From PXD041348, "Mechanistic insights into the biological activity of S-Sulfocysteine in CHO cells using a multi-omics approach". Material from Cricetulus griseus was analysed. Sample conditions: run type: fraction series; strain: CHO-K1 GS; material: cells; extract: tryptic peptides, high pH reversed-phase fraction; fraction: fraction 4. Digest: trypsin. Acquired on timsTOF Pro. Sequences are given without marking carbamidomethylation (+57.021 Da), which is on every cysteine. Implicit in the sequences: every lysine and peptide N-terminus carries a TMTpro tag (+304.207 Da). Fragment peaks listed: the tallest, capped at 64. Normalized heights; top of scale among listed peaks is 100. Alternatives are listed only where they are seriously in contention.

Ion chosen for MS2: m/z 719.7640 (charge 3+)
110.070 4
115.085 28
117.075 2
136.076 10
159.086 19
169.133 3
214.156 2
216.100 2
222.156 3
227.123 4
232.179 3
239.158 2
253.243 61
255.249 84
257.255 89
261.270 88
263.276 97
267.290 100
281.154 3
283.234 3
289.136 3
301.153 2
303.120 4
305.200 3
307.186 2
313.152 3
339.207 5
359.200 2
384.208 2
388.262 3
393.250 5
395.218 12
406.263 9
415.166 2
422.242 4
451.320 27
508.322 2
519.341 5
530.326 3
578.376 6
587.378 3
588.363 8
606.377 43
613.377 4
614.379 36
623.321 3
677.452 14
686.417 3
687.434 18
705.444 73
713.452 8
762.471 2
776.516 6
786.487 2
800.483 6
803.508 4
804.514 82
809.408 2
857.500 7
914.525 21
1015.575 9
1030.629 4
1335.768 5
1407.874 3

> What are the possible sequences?
TLSVVPQLTGGSVYK
Estimated probability: 99%

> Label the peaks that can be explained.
[(804.514, "b(5)"), (705.444, "b(4)"), (606.377, "b(3)"), (614.379, "y(2)"), (451.320, "y(1)"), (914.525, "y(6)"), (687.434, "b(4)-18"), (677.452, "a(4)"), (136.076, "imm. Y"), (1015.575, "y(7)"), (406.263, "b(1)"), (713.452, "y(3)"), (588.363, "b(3)-18"), (857.500, "y(5)"), (800.483, "y(4)"), (776.516, "a(5)"), (578.376, "a(3)"), (1335.768, "y(10)-18"), (519.341, "b(2)")]